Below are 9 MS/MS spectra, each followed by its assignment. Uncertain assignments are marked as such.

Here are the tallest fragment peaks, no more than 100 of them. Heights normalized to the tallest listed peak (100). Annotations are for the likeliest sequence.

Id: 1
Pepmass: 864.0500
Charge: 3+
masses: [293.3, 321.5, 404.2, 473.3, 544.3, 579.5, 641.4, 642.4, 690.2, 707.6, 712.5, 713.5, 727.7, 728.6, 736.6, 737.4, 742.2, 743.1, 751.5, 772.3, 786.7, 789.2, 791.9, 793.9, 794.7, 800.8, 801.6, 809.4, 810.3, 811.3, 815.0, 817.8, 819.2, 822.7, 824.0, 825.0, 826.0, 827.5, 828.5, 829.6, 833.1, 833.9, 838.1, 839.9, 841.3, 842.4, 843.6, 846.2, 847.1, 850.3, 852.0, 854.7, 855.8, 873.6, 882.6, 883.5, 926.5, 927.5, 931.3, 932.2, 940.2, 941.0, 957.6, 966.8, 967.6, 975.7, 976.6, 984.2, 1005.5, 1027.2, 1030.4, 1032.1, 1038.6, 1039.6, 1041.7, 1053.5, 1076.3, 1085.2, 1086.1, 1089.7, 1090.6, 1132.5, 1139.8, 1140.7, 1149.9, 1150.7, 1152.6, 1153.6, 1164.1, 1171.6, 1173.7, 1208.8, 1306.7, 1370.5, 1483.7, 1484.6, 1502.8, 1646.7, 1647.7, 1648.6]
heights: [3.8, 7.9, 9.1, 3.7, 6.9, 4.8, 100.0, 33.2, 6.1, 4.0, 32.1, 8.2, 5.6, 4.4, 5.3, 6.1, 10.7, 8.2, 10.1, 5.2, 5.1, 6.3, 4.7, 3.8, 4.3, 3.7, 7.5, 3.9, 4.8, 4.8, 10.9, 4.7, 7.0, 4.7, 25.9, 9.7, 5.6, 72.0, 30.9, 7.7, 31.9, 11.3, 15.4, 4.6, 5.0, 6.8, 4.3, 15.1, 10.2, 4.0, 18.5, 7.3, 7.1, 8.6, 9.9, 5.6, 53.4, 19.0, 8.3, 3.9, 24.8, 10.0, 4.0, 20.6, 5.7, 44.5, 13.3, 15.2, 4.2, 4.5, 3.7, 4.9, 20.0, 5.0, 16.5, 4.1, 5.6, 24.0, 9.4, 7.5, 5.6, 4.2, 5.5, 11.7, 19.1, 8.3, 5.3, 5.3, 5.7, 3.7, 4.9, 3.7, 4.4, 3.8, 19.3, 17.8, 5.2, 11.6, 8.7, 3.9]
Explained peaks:
- y6+, 641.4
- y8+, 827.5
- y9+, 926.5
- b16++, 975.7
- y6+ iso1, 642.4
- y7+, 712.5
- b13++, 833.1
- y8+ iso1, 828.5
- b13-H2O++, 824.0
- b15++, 940.2
- y19++, 1085.2
- b16-H2O++, 966.8
- b12-H2O+, 1483.7
- y20++, 1149.9
- y9+ iso1, 927.5
- b12-H2O+ iso1, 1484.6
- y18++, 1041.7
- y17++, 984.2
- y20-H2O++, 1140.7
- b13-H2O+, 1646.7
- b12-H2O++, 742.2
- b12++, 751.5
- b14++, 882.6
- b3-H2O+, 404.2
- b13-H2O+ iso1, 1647.7
- b14-H2O++, 873.6
- y7+ iso1, 713.5
- y14++, 801.6
- y10+, 1089.7
- y5+, 544.3
- y10+ iso1, 1090.6
- y8-H2O+, 809.4
- b11-H2O+, 1370.5
- b2+, 293.3
- b21++, 1208.8
- y4+, 473.3
Candidate peptides: {"EYESDSYDFHDLYVDAPANIAR": "very strong"}

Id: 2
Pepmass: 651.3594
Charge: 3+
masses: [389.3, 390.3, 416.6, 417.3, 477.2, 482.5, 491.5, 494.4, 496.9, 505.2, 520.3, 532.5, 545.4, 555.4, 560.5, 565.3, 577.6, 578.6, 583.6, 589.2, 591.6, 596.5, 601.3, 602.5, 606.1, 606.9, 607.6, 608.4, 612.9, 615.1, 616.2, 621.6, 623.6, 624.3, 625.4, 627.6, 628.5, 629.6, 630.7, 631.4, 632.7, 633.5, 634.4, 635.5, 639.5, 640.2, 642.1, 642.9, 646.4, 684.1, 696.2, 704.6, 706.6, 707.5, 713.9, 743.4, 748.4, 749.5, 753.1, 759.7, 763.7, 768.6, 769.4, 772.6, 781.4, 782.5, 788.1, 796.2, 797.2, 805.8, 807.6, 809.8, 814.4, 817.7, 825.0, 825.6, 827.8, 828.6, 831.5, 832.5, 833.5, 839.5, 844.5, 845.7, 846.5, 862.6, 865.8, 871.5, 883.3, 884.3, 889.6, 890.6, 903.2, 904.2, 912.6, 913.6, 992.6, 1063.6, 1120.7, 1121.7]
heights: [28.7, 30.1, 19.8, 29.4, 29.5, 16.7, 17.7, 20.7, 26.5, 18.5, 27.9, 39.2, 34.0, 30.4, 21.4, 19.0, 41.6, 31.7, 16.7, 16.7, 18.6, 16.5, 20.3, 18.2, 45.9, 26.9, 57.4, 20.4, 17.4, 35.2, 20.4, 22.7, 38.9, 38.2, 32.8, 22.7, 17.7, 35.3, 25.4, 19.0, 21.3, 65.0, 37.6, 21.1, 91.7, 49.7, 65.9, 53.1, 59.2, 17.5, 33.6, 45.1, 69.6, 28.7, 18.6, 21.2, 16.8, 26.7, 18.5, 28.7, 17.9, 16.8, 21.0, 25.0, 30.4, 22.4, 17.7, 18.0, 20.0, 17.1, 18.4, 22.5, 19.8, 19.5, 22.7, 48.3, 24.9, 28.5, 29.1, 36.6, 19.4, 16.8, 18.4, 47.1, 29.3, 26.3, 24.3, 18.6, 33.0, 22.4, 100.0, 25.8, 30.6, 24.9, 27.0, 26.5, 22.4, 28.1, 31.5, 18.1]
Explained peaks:
- y7+ or b17++, 889.6
- b7+, 706.6
- y5+, 646.4
- b6+, 607.6
- b14++, 704.6
- b11++, 532.5
- y6+, 832.5
- y4+, 545.4
- b12+, 1120.7
- y3+, 417.3
- b7+ iso1, 707.5
- b11+, 1063.6
- b10++, 496.9
- b16++, 825.0
- b10+, 992.6
- b5+, 494.4
- b6+ iso1, 608.4
- y6-H2O+, 814.4
- y6+ iso1, 833.5
- y16++ or y7-H2O+, 871.5
- b12+ iso1, 1121.7
- b15++, 768.6
Candidate peptides: {"IPVIALVGNDAGWTQIER": "very strong"}

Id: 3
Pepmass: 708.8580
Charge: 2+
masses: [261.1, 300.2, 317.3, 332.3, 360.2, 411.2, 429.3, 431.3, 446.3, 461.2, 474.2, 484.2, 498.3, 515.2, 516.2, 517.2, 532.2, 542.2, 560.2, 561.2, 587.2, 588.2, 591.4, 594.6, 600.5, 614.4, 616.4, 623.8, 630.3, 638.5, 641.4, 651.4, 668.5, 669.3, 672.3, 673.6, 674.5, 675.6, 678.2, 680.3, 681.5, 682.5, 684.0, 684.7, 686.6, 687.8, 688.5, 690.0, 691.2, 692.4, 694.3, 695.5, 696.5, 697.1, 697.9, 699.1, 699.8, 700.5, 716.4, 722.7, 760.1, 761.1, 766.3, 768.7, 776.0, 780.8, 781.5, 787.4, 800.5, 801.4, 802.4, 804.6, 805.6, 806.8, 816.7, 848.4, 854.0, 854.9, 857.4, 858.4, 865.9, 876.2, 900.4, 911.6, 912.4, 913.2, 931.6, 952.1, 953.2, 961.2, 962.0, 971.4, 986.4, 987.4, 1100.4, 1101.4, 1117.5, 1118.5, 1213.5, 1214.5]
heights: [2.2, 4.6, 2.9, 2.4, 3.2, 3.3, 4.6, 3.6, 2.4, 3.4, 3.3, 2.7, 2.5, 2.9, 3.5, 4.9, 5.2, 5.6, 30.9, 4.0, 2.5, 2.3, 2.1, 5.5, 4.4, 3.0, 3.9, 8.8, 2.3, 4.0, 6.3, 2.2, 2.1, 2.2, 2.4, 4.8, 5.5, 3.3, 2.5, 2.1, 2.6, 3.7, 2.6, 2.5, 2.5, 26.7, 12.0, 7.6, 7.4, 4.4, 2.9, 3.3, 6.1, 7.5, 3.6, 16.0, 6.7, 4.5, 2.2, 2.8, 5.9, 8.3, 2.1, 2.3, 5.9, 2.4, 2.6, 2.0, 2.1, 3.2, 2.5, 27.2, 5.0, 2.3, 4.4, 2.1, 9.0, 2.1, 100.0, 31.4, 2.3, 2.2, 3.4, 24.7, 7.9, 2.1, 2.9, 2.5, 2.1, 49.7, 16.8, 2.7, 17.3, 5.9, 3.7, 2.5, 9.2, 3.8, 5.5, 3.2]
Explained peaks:
- y9+, 857.4
- y9+ iso1, 858.4
- b5+, 560.2
- y10+, 986.4
- y11+, 1117.5
- y12++, 623.8
- y10+ iso1, 987.4
- b5-H2O+, 542.2
- b12+, 1213.5
- a5+, 532.2
- y5+, 517.2
- b5+ iso1, 561.2
- y6+, 616.4
- y11+ iso1, 1118.5
- b11+, 1100.4
- b9+, 900.4
- b12+ iso1, 1214.5
- y3+, 317.3
- b10+, 971.4
- b11+ iso1, 1101.4
- y4+, 446.3
Candidate peptides: {"VAEMEPGSVAEIGK": "very strong"}

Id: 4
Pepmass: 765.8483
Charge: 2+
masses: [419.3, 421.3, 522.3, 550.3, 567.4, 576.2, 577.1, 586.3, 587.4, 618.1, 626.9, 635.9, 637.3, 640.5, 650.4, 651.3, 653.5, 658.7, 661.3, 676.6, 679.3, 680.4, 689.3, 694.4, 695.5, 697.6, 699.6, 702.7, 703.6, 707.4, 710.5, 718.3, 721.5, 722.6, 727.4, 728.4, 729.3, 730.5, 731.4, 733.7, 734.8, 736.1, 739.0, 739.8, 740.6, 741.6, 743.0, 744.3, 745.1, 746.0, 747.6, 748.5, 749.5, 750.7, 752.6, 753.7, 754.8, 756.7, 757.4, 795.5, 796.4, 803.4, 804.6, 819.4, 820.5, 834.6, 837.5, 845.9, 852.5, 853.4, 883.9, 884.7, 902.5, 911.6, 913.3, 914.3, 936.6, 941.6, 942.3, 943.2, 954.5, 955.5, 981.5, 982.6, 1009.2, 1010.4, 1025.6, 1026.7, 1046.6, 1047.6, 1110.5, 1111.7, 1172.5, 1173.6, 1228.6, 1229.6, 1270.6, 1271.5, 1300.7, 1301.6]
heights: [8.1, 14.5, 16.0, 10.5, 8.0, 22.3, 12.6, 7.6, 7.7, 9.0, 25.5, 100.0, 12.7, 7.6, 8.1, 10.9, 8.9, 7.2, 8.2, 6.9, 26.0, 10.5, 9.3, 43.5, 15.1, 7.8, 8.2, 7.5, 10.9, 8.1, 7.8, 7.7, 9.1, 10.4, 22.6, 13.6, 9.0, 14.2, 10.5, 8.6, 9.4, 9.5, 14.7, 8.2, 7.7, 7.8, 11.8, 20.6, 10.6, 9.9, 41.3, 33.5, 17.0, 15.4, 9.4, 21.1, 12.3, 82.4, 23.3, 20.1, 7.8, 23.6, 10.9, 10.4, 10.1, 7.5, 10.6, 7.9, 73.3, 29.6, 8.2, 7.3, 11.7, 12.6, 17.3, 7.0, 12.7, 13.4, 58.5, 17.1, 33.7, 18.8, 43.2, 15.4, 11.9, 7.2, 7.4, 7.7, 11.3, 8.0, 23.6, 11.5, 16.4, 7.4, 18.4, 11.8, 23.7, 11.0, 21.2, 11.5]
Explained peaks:
- y11++, 635.9
- prec-H2O++, 756.7
- y8+, 852.5
- y6+, 694.4
- y9+, 981.5
- y8+ iso1, 853.4
- b5+, 679.3
- y11+, 1270.6
- y10+, 1110.5
- y7+, 795.5
- b10+, 1172.5
- y4+, 522.3
- y9+ iso1, 982.6
- y6+ iso1, 695.5
- b3+, 421.3
- y5+, 637.3
- y10+ iso1, 1111.7
- y11+ iso1, 1271.5
- a5+, 651.3
- b4+, 550.3
- b5+ iso1, 680.4
- b7-H2O+, 819.4
- b5-H2O+, 661.3
- y7+ iso1, 796.4
- b6-H2O+, 718.3
- y8-H2O+, 834.6
- b10+ iso1, 1173.6
Candidate peptides: {"FLC[Carbamidomethyl]EEGTGDYIAR": "very strong"}

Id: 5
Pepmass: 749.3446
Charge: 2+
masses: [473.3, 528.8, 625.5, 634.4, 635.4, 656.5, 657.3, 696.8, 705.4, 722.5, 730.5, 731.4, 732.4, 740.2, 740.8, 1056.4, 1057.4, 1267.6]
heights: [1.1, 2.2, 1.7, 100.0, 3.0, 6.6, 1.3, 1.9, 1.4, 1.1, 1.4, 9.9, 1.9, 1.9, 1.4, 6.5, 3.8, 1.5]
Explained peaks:
- y11++, 634.4
- y9+, 1056.4
- y9+ iso1, 1057.4
- y9++, 528.8
- y4+, 473.3
Candidate peptides: {"TEPNPENQDTQPK": "strong"}

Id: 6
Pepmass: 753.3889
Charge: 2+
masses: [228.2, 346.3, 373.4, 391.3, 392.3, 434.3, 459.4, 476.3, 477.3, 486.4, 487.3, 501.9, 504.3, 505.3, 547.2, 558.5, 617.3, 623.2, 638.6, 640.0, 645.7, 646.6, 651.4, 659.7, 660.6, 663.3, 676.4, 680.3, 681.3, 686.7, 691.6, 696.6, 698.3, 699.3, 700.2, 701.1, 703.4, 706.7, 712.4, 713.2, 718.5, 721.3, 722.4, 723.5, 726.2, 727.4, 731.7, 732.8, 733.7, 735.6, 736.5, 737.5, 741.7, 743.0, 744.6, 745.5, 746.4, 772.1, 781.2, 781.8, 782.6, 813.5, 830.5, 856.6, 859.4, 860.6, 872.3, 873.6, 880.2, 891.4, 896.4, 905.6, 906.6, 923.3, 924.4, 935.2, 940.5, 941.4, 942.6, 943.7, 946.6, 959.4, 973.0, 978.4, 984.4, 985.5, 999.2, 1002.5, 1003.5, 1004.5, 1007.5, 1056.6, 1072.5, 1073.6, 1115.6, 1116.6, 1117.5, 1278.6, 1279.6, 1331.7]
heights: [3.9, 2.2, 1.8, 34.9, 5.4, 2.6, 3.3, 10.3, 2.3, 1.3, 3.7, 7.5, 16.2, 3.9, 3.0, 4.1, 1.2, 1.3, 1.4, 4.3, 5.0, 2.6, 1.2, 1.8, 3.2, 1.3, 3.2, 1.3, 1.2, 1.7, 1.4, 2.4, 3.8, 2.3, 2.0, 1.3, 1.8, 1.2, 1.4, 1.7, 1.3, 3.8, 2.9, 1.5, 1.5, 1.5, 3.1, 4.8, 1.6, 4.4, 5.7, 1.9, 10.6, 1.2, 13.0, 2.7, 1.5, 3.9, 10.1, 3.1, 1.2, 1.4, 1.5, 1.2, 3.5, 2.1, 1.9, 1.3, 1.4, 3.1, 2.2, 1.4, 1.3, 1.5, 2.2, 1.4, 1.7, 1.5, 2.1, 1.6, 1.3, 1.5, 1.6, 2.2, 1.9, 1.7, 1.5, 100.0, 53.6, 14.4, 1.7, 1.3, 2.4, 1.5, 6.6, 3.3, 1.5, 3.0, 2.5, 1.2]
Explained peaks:
- y8+, 1002.5
- y8+ iso1, 1003.5
- b3+, 391.3
- b4+, 504.3
- prec-H2O++, 744.6
- a4+, 476.3
- y8++, 501.9
- y9+, 1115.6
- b3+ iso1, 392.3
- y10++, 640.0
- y9++, 558.5
- b4+ iso1, 505.3
- b2+, 228.2
- b4-NH3+, 487.3
- y9+ iso1, 1116.6
- y5+, 676.4
- y4+, 547.2
- y10+, 1278.6
- y3+, 434.3
- y10+ iso1, 1279.6
- b9+, 1072.5
- b8-NH3+, 942.6
- b9+ iso1, 1073.6
Candidate peptides: {"INYIPTQEIC[Carbamidomethyl]VR": "weak", "LNYIPTQEIC[Carbamidomethyl]VR": "weak"}
I/L variants: identical fragment masses.

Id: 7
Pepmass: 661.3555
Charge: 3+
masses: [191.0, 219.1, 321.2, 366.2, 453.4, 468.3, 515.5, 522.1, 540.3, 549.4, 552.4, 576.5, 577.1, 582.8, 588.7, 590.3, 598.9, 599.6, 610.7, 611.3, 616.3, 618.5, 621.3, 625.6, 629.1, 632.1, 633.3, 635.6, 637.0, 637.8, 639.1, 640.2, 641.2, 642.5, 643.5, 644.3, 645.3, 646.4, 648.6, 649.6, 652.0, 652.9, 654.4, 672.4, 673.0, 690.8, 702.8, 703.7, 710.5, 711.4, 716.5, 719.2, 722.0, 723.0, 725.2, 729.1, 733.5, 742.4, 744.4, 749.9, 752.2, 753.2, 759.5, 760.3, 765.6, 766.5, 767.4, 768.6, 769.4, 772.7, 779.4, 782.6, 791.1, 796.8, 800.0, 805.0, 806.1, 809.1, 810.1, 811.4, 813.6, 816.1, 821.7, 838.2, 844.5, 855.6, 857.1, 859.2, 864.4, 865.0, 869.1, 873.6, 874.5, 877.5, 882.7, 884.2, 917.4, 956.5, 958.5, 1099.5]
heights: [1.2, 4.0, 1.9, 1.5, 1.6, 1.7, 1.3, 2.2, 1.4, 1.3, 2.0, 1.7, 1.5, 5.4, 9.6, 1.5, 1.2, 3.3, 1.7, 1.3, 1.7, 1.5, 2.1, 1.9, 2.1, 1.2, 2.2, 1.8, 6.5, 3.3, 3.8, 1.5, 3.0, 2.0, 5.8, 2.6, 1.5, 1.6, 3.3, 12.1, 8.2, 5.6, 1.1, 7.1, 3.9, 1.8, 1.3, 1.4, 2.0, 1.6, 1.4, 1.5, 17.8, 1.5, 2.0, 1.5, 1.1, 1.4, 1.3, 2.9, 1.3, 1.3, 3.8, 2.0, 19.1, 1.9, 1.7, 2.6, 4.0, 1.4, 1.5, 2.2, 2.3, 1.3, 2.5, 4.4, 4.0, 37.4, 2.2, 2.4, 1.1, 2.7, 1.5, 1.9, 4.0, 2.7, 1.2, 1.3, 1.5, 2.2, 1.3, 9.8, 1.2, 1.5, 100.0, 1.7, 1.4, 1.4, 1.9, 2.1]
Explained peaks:
- y16++, 882.7
- y15++, 809.1
- y14++, 765.6
- y13++, 722.0
- y16-H2O++, 873.6
- y10++ or y16+++, 588.7
- y12++, 672.4
- y11++, 637.0
- b2+, 219.1
- y6+, 759.5
- b6-H2O+, 621.3
- y6+ iso1, 760.3
Candidate peptides: {"AFFSSVAPLTSDELEKLK": "very strong"}

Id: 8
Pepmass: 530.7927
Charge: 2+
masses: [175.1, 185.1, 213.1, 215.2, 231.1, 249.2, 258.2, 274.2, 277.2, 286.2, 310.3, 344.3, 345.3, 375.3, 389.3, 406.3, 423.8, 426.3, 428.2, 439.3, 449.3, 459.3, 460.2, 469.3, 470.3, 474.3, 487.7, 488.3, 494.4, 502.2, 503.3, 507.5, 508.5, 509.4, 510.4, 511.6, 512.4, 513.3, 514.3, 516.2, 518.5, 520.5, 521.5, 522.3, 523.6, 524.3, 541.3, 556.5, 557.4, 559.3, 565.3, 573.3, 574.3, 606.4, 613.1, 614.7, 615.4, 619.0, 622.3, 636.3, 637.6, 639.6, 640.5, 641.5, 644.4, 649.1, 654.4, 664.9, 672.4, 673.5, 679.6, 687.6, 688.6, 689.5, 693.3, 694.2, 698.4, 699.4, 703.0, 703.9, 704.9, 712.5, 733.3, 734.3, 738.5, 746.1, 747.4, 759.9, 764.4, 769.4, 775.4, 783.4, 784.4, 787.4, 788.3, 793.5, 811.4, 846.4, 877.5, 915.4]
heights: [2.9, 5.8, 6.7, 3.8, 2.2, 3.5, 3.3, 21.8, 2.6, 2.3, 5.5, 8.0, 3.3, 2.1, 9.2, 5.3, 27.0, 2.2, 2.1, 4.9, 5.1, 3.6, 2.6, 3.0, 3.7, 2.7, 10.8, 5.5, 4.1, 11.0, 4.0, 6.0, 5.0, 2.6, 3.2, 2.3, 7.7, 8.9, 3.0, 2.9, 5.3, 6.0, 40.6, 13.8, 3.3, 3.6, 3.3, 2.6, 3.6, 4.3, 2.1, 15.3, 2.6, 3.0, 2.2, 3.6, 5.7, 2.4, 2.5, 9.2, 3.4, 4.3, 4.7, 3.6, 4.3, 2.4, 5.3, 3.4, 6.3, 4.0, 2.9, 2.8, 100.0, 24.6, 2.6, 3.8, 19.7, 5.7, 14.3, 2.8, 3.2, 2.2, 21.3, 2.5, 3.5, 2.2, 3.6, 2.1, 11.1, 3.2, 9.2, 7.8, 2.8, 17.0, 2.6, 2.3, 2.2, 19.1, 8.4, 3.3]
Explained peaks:
- prec-H2O++, 521.5
- y7++, 423.8
- y2+, 274.2
- y6+, 733.3
- y7+, 846.4
- b7+, 787.4
- y5+, 573.3
- y4+, 502.2
- y3+, 389.3
- b6+, 672.4
- b4+, 488.3
- b3-H2O+, 310.3
- b6-H2O+, 654.4
- b5+, 559.3
- y4+ iso1, 503.3
- b2+, 215.2
- b4-H2O+, 470.3
- b5-H2O+, 541.3
- b7-H2O+, 769.4
- y1+, 175.1
- b7+ iso1, 788.3
- y5+ iso1, 574.3
- y6+ iso1, 734.3
Candidate peptides: {"LTLC[Carbamidomethyl]AIDVR": "very strong"}

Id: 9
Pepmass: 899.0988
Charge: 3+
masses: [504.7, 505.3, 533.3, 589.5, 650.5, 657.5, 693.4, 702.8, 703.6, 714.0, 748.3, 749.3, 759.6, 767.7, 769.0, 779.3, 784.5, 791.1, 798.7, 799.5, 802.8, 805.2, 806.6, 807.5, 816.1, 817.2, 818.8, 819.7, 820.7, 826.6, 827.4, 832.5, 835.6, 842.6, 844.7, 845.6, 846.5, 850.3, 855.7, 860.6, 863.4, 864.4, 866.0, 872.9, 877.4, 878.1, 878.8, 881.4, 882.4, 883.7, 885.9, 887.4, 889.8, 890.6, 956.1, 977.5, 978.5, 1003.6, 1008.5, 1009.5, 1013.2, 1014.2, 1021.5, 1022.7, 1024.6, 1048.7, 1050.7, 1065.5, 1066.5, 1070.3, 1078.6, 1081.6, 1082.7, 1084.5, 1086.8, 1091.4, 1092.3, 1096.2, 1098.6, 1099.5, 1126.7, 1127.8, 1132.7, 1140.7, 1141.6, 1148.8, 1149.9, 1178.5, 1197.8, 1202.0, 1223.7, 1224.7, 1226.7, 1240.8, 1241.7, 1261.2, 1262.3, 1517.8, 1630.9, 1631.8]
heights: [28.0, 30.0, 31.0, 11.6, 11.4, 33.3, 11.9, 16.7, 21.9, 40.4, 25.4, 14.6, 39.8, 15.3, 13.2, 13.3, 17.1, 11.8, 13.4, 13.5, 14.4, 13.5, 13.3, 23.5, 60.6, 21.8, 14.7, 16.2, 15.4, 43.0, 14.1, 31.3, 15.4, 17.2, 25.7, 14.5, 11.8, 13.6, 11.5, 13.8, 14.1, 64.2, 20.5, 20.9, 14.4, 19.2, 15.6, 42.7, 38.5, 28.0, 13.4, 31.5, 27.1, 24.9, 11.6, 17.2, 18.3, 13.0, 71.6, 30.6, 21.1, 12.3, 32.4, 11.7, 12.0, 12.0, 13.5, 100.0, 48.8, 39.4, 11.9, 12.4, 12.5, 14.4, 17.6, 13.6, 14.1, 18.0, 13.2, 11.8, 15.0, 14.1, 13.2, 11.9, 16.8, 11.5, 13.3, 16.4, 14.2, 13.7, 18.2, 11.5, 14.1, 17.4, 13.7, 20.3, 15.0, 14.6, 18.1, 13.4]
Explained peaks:
- y9+, 1065.5
- y8+, 1008.5
- b15++, 816.1
- y9+ iso1, 1066.5
- b14++, 759.6
- y17++, 1021.5
- y9++, 533.3
- y8+ iso1, 1009.5
- y4+, 505.3
- b16++, 844.7
- y6+, 748.3
- b23++, 1261.2
- b15+, 1630.9
- b20++, 1096.2
- b13++, 702.8
- y10+, 1178.5
- y6+ iso1, 749.3
- b14+, 1517.8
- b15+ iso1, 1631.8
- b11+, 1081.6
Candidate peptides: {"APVSVAELGEQYC[Carbamidomethyl]LLGPYNEAC[Carbamidomethyl]VR": "strong"}

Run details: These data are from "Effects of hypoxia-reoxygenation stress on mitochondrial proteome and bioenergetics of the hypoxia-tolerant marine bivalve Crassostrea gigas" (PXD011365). Derived from Magallana gigas. Proteins were digested with trypsin. Fragment masses are of low resolution, good to about 0.5 m/z.